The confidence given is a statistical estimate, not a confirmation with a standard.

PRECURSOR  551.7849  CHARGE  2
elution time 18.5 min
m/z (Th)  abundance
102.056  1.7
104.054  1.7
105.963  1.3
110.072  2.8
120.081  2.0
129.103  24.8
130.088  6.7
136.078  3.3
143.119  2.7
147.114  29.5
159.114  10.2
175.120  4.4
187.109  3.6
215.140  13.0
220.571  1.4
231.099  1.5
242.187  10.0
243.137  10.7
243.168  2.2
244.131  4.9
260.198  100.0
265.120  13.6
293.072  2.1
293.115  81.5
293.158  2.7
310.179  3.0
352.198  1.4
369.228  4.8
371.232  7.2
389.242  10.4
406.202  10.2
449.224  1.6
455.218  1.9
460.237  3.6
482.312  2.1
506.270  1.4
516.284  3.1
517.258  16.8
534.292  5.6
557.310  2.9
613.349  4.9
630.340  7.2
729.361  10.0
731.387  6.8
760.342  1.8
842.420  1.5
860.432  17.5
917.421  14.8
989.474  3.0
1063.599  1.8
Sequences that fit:
1. LEETLGPGMR (99%)
PTMs: none | Calculated mass: 1101.5488 Da | Error: +5.8 ppm | Bonds covered: 7 of 9 | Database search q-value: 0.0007 | Protein match: Phosphoenolpyruvate synthase (C3Y92_04490, A0A4P6HN35) | Stretches of unproven order: P7-M9
Labelled peaks:
mz,ion
860.432,y(8)
517.258,y(5)
215.140,a(2)
243.137,b(2)
630.340,y(6)
731.387,y(7)
175.120,y(1)
460.237,y(4)
989.474,y(9)
455.218,b(4)-H2O
102.056,imm E
104.054,imm M
842.420,y(8)-H2O

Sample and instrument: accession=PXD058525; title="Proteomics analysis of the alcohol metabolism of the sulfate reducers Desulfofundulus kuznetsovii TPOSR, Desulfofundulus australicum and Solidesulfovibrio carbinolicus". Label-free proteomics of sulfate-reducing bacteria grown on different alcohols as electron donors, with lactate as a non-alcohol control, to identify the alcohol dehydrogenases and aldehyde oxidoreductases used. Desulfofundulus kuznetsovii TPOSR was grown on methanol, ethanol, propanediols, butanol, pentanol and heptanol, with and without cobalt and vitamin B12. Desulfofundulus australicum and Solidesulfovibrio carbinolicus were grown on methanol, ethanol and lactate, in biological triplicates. Sample conditions: material: cells; genotype: wild type; treatment: electron donor: ethanol; dose: 20 mM; medium: sulfate basal medium with cobalt and vitamin B12; time: mid-exponential phase. Protease: trypsin. Instrument: Orbitrap Exploris 480; fragmentation: HCD.